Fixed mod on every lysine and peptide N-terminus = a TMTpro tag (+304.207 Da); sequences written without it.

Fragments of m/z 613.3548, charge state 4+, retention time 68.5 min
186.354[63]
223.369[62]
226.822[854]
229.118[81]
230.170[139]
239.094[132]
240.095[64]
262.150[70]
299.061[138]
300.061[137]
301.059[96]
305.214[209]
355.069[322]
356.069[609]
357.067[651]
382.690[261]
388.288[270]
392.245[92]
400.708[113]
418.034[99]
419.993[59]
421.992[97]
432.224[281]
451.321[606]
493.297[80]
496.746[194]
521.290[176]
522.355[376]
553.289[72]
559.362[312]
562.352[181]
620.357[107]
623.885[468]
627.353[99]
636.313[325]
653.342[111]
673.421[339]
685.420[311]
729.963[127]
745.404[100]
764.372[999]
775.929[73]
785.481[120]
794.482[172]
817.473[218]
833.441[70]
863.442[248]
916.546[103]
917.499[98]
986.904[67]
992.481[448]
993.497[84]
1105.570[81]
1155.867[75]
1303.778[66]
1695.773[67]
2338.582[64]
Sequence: SEDQVELVEKYAK (almost certain, 99%)
Chemical formula: C91[13C]21H183N19[15N]6O34; Precursor error: +0.6 ppm; Matched intensity: 50%; Bonds covered: 12 of 12; Neutral mass: 2449.390 Da; Order not shown by the fragments: none
Interpreted peaks:
229.12: internal-VE
305.21: tag ion
392.25: b1
451.32: y1
493.30: a2
521.29: b2
522.36: y2
559.36: y4++
562.35: internal-EK
623.89: y5++
636.31: b3
673.42: y6++
685.42: y3
729.96: y7++
764.37: b4
785.48: y8-H2O++
794.48: y8++
817.47: precursor+++
863.44: b5
992.48: b6
1105.57: b7

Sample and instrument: The sample was digested using trypsin. Instrument of acquisition: Orbitrap Fusion Lumos.